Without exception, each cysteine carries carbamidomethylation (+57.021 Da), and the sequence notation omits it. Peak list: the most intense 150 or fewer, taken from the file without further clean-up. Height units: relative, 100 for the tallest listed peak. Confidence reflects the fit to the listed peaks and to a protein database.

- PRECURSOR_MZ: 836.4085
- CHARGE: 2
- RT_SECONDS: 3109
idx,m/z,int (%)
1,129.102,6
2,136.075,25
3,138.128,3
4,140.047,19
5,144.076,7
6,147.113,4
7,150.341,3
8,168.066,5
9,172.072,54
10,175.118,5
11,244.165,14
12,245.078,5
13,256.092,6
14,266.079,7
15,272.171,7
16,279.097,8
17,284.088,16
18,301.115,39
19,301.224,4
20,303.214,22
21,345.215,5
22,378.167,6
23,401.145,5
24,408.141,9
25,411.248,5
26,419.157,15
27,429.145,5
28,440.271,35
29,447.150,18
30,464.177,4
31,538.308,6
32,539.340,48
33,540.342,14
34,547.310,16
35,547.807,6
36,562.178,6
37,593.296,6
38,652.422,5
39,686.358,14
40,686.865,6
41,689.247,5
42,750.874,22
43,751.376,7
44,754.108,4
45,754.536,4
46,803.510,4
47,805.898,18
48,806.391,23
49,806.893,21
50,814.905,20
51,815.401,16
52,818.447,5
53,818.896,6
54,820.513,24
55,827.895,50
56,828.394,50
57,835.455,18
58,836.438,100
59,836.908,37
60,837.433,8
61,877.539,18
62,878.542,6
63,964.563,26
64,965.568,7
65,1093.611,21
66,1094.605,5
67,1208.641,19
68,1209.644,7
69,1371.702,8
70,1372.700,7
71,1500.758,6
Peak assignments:
m/z 147.11: y1 +K
m/z 303.21: y2 +R
m/z 440.27: y3 +H
m/z 539.34: y4 +V
m/z 652.42: y5 +I
m/z 820.51: y7 +PA
m/z 877.54: y8 +G
m/z 964.56: y9 +S
m/z 1093.61: y10 +E
m/z 547.31: y10^2
m/z 1208.64: y11 +D
m/z 1371.70: y12 +Y
m/z 686.36: y12^2
m/z 1500.76: y13 +E
m/z 750.87: y13^2
m/z 172.07: b1 +[Carbamyl]-Q
m/z 301.12: b2 +E
m/z 464.18: b3 +Y
m/z 129.10: y1-18
m/z 538.31: y10-18^2
m/z 284.09: b2-17
m/z 447.15: b3-17
m/z 562.18: b4-17
m/z 144.08: a1
m/z 827.90: p-17^2
m/z 245.08: DE internal
m/z 279.10: YD internal
m/z 408.14: EYD internal
m/z 136.08: imm Y
m/z 540.34: y4+i
m/z 547.81: y10^2+i
m/z 686.87: y12^2+i
m/z 751.38: y13^2+i
m/z 828.39: p-17^2+i
m/z 878.54: y8+i
m/z 965.57: y9+i
m/z 1094.61: y10+i
m/z 1209.64: y11+i
m/z 1372.70: y12+i
Peptide candidates:
- [Carbamyl]-QEYDESGPAIVHRK (fair, 80%)
- another sequence or form (speculative, 20%)
Neutral mass: 1670.802 Da

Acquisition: Origin (species): Nematostella vectensis. The proteins had been digested by trypsin. MS2 spectra: HCD, acquired on Q Exactive.